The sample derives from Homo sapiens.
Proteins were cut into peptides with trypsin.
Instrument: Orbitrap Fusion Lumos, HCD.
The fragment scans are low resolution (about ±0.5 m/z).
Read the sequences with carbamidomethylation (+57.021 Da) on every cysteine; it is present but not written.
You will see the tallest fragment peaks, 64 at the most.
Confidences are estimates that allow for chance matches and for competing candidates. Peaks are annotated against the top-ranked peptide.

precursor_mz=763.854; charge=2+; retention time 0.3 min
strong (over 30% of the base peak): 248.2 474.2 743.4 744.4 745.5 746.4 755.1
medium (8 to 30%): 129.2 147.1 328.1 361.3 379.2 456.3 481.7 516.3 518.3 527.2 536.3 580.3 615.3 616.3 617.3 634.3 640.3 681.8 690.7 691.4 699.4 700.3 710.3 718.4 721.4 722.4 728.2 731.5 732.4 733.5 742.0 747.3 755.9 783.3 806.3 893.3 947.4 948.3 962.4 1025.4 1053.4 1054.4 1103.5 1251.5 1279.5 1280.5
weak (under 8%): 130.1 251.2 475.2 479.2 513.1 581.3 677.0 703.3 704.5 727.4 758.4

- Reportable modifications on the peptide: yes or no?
  No, nothing to report.

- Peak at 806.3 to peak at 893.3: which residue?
  The gap equals 87.0 and corresponds to serine (S), which has a residue mass of 87.0.

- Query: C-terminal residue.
  The residue is lysine (K).

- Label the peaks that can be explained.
  147.1 = y1 +K, 248.2 = y2 +T, 474.2 = y4 +PE, 634.3 = y5 +C, 721.4 = y6 +S, 361.3 = y6(2+), 947.4 = y8 +PE, 479.2 = b4, 580.3 = b5 +T, 806.3 = b7 +PE, 893.3 = b8 +S, 1053.4 = b9 +C, 527.2 = b9(2+), 1279.5 = b11 +PE, 640.3 = b11(2+), 456.3 = y4-18, 617.3 = y5-17, 703.3 = y6-18, 1025.4 = a9, 1251.5 = a11, 129.2 = a1 or y1-18, 755.1 = prec-18(2+), 475.2 = y4 M+1, 581.3 = b5 M+1, 722.4 = y6 M+1, 948.3 = y8 M+1, 1054.4 = b9 M+1, 1280.5 = b11 M+1

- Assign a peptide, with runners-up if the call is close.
  RANHTPESCPETK [high, 99%]

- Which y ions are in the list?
  y1, y2, y4, y5, y6 and y8.

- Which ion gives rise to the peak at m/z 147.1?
  mz=147.1; ion=y1; description=the last residue (K), charge 1+